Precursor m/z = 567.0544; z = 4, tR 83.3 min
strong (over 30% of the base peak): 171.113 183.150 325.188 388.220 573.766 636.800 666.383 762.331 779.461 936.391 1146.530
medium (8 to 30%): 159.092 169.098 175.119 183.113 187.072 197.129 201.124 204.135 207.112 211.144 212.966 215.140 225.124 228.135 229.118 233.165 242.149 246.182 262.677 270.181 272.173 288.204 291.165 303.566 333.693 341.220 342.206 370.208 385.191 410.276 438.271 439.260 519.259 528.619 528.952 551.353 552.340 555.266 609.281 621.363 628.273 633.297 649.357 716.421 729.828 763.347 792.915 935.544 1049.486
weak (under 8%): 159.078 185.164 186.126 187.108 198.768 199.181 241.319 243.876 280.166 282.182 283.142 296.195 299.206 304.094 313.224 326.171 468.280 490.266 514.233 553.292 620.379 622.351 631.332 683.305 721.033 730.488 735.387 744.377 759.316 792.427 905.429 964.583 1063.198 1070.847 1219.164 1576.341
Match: LDLPINIVGLAPLC[Propionamide]ENMPSGK [0.99]
Modified residues: propionamide on C14; Formula: C100H169N25O30S2; Calculated monoisotopic mass: 2264.1909 Da; Precursor mass error: -1.0 ppm; Matched intensity: 63%; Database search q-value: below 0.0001; Species: Bos taurus; Measured neutral mass: 2264.188 Da
Peaks accounted for:
  169.098 AP internal
  171.113 GL internal
  183.150 LP-CO internal
  186.126 y2-H2O
  187.108 y2-NH3
  201.124 a2
  204.135 y2
  211.144 LP internal
  228.135 IN internal
  229.118 b2
  242.149 GLA internal
  270.181 IVG internal
  282.182 LAP internal
  291.165 y3
  304.094 C[Propionamide]E internal
  325.188 PIN internal
  326.171 DLP internal
  341.220 INI internal
  342.206 b3
  370.208 y4-H2O
  385.191 PLC[Propionamide] internal
  388.220 y4
  438.271 LPIN internal
  439.260 b4
  514.233 PLC[Propionamide]E internal
  519.259 y5
  552.340 b5
  573.766 y10++
  609.281 y11++
  628.273 PLC[Propionamide]EN internal
  633.297 y6
  649.357 b6-NH3
  666.383 b6
  759.316 PLC[Propionamide]ENM internal
  762.331 y7
  779.461 b7
  935.544 b9
  936.391 y8
  1049.486 y9
  1146.530 y10

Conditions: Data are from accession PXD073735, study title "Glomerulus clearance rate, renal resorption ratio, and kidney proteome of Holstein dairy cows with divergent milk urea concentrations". The sample is from Bos taurus. The sample: strain: German Holstein; material: kidney cortex and medulla; medium: total mixed ration, 15% crude protein. The proteins underwent trypsin digestion. The instrument in this experiment was Q Exactive HF.